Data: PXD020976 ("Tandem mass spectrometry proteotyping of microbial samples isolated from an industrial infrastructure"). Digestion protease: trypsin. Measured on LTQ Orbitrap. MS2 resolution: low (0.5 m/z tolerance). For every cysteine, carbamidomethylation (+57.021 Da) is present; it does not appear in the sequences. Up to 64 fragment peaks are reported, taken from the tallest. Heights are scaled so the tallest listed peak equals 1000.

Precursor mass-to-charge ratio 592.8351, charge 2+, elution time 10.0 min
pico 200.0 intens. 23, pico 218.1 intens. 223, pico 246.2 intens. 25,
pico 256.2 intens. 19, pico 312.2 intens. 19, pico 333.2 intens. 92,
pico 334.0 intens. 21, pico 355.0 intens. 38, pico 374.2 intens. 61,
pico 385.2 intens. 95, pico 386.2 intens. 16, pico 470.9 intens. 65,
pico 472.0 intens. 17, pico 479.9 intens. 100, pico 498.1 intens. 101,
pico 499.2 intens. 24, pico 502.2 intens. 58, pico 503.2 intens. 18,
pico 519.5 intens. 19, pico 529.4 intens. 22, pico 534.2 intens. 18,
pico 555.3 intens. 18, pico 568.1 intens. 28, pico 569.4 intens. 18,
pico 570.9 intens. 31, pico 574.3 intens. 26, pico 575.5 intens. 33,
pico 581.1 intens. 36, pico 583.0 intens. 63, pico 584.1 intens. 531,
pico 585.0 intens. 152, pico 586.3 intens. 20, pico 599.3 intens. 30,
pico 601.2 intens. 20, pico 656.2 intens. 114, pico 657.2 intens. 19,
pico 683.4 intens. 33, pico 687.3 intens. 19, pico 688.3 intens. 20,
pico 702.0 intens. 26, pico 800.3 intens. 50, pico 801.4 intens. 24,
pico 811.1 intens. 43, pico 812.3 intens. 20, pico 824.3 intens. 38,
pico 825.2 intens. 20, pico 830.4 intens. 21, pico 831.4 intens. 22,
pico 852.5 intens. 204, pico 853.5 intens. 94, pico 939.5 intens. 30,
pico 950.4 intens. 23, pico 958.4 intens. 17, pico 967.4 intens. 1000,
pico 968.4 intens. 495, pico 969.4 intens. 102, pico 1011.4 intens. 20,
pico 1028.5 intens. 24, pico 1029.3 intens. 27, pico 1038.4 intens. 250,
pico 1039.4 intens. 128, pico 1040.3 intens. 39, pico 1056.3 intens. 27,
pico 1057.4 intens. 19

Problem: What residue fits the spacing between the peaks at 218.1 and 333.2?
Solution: Observed 115.1, residue mass 115.0, matched to aspartate (D).

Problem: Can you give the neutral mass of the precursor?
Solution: (m/z − 1.00728) × 2 = 1183.656 Da.

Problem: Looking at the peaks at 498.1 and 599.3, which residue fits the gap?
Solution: The gap equals 101.2 and corresponds to threonine (T), which has a residue mass of 101.0.

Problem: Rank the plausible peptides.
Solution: RVEITGPVDAK - 99%

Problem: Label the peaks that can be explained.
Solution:
200.0	y2-18
218.1	y2
333.2	y3
385.2	b3
386.2	b3 isotope
498.1	b4
499.2	b4 isotope
568.1	y6-18
584.1	p-18^2+
599.3	b5
656.2	b6
657.2	b6 isotope
800.3	y8
801.4	y8 isotope
852.5	b8
853.5	b8 isotope
939.5	a9
950.4	b9-17
967.4	b9
968.4	b9 isotope
1028.5	y10
1038.4	b10
1039.4	b10 isotope